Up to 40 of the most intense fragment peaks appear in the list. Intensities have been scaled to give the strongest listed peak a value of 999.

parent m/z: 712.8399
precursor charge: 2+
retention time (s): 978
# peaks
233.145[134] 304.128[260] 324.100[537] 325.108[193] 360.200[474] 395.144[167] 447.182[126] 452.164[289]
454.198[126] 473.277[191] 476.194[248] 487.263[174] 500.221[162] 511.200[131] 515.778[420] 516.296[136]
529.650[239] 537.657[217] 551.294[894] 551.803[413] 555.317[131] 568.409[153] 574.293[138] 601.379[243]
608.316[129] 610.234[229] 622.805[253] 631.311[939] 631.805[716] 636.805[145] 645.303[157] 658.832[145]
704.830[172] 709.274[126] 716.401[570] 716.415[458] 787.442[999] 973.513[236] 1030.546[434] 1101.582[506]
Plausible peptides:
1. YC[Carbamidomethyl]AGWADKIQGR: very strong
Molecular formula: C62H93N19O18S
Observed mass: 1423.665 Da
Stretches of unproven order: Q10-R12
Matched peaks:
| m/z | ion |
|---|---|
| 787.442 | y7+ |
| 631.311 | y11++ |
| 551.294 | y10++ |
| 716.401 | y6+ |
| 324.100 | b2+ |
| 1101.582 | y10+ |
| 360.200 | y3+ |
| 1030.546 | y9+ |
| 515.778 | y9++ |
| 452.164 | b4+ |
| 622.805 | y11-NH3++ |
| 601.379 | y5+ |
| 973.513 | y8+ |
| 473.277 | y4+ |
| 487.263 | y8++ |
| 395.144 | b3+ |
| 709.274 | b6+ |

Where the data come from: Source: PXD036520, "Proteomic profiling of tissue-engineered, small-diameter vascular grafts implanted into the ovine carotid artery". Material from Ovis aries was analysed. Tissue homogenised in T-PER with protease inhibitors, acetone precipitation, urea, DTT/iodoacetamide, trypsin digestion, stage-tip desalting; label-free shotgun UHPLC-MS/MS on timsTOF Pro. The enzyme used for digestion was trypsin. Acquired on timsTOF Pro.